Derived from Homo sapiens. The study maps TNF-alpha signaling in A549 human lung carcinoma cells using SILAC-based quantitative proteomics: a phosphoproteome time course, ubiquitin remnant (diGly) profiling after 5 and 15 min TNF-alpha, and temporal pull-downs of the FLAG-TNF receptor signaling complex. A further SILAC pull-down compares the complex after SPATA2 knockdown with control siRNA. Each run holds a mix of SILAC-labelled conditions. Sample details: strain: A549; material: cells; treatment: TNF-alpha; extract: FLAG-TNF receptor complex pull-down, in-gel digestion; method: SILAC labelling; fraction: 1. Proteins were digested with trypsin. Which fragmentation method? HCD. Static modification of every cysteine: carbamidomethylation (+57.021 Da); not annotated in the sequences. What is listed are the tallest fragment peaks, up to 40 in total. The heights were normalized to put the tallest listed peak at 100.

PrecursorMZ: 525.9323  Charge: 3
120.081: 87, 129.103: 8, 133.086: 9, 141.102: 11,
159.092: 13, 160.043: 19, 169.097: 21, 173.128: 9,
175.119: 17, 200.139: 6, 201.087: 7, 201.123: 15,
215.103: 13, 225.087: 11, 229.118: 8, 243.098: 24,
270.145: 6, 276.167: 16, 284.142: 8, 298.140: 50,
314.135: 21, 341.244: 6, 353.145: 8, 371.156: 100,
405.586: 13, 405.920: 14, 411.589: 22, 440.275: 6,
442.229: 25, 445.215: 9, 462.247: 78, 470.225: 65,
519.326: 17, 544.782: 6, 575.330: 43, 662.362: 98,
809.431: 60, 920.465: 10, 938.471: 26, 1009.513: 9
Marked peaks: {"175.119": "y1", "276.167": "y2", "462.247": "y3", "575.330": "y4", "662.362": "y5", "809.431": "y6", "938.471": "y7", "1009.513": "y8", "243.098": "b2", "314.135": "b3", "371.156": "b4", "470.225": "b5", "445.215": "y3-NH3", "920.465": "y7-H2O", "544.782": "y9-H2O 2+", "225.087": "b2-H2O", "353.145": "b4-H2O", "215.103": "a2", "442.229": "a5", "141.102": "internal PA-CO", "169.097": "internal PA", "173.128": "internal SI-CO", "201.087": "internal EA", "201.123": "internal SI", "298.140": "internal PAE", "120.081": "imm F", "159.092": "imm W"}
Best candidate: (+42.01)-AEAGVPAEFSIWTR, probability 0.99
Formula: C72H106N18O22
Explained intensity: 86%